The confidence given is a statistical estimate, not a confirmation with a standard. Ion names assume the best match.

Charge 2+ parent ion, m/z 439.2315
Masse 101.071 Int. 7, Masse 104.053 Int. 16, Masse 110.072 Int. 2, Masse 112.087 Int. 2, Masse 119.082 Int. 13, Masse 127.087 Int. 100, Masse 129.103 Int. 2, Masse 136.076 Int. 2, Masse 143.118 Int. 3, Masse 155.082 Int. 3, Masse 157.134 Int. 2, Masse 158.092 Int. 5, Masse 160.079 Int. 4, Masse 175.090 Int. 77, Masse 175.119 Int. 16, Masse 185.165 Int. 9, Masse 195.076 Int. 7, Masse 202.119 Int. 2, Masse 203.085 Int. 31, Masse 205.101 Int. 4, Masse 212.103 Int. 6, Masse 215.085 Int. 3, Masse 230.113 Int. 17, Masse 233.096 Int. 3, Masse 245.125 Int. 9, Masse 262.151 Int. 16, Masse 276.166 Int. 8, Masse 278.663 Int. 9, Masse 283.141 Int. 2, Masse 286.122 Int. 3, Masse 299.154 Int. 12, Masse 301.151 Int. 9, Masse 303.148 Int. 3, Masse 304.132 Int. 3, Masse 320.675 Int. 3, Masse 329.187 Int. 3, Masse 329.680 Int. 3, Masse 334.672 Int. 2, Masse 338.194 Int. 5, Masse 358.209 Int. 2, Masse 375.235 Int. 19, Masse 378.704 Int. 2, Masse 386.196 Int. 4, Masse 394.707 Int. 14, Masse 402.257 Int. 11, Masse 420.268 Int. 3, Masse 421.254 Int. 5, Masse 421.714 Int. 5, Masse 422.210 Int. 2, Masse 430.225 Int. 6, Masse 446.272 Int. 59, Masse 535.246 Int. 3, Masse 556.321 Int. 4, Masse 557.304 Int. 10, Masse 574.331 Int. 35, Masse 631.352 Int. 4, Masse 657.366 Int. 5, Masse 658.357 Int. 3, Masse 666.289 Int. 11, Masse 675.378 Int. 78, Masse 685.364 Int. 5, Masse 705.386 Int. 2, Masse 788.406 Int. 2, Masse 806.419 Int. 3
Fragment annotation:
m/z 175.119: y1
m/z 262.151: y2
m/z 375.235: y3
m/z 446.272: y4
m/z 574.331: y5
m/z 675.378: y6
m/z 338.194: y6++
m/z 806.419: y7
m/z 203.085: b2
m/z 304.132: b3
m/z 158.092: y1-NH3
m/z 245.125: y2-NH3
m/z 358.209: y3-NH3
m/z 556.321: y5-H2O
m/z 557.304: y5-NH3
m/z 278.663: y5-H2O++
m/z 657.366: y6-H2O
m/z 658.357: y6-NH3
m/z 329.187: y6-H2O++
m/z 329.680: y6-NH3++
m/z 788.406: y7-H2O
m/z 394.707: y7-H2O++
m/z 286.122: b3-H2O
m/z 175.090: a2
m/z 430.225: p-H2O++
m/z 202.119: TQ-CO internal
m/z 205.101: MT-CO internal
m/z 212.103: TQ-H2O internal
m/z 215.085: MT-H2O internal
m/z 230.113: TQ internal
m/z 233.096: MT internal
m/z 283.141: TQA-H2O internal
m/z 301.151: TQA internal
m/z 101.071: Q immonium
m/z 104.053: M immonium
m/z 112.087: R-NH3 immonium
Peptide: AMTQAISR, 99%
Modifications: none; Molecular formula: C35H64N12O12S; Calculated monoisotopic mass: 876.4487 Da; Backbone bonds with an ion: 7 of 7; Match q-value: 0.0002; Neutral mass: 876.448 Da; Residues whose order the peaks leave open: none

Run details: Proteolysis was carried out with trypsin. Instrument = Q Exactive HF; fragmentation = HCD.